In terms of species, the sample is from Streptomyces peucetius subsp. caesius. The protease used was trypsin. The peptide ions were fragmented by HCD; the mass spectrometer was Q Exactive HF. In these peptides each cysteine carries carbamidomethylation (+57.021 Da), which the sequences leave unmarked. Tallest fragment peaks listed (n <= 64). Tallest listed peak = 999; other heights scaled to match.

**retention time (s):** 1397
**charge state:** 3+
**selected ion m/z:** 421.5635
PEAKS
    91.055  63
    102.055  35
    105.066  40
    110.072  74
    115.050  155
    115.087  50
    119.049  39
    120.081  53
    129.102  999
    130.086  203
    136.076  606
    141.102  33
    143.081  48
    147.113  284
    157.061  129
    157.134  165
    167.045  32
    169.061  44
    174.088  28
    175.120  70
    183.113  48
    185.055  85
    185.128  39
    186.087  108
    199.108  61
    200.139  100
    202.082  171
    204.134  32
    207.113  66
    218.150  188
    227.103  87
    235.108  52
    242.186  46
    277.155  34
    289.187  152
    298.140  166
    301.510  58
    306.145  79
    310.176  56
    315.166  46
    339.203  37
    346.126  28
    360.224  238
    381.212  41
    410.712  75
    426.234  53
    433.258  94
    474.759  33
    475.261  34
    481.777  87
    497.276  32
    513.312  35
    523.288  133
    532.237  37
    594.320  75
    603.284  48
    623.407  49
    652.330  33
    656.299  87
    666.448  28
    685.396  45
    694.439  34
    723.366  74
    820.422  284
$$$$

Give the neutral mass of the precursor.
1261.669 Da; that is (m/z − 1.00728) times 3.

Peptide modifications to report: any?
No modifications to list.

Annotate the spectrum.
147.113 (y1); 218.150 (y2); 289.187 (y3); 360.224 (y4); 523.288 (y5); 594.320 (y6); 723.366 (y7); 820.422 (y8); 410.712 (y8++); 474.759 (y9++); 202.082 (b2); 315.166 (b3); 129.102 (y1-H2O); 130.086 (y1-NH3); 200.139 (y2-H2O); 185.055 (b2-NH3); 298.140 (b3-NH3); 426.234 (b4-NH3); 652.330 (b6-NH3); 174.088 (a2); 115.087 (int. AA-CO); 143.081 (int. AA); 199.108 (int. PE-CO); 207.113 (int. AY-CO); 227.103 (int. PE); 235.108 (int. AY); 242.186 (int. LK); 306.145 (int. AYA); 532.237 (int. PEAYA); 102.055 (imm. E); 136.076 (imm. Y); 475.261 (y9++ 13C)

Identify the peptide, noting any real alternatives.
1. SNLKPEAYAAAK | almost certain, 99%

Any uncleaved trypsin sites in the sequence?
Missed sites: 0.

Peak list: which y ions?
y1, y2, y3, y4, y5, y6, y7, y8 and y9.

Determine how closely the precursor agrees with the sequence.
Compared with the calculated m/z (421.5628), the error amounts to +1.6 ppm.

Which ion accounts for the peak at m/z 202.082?
The ion at m/z 202.082 is b2, corresponding to the first 2 residues (SN), charge 1+.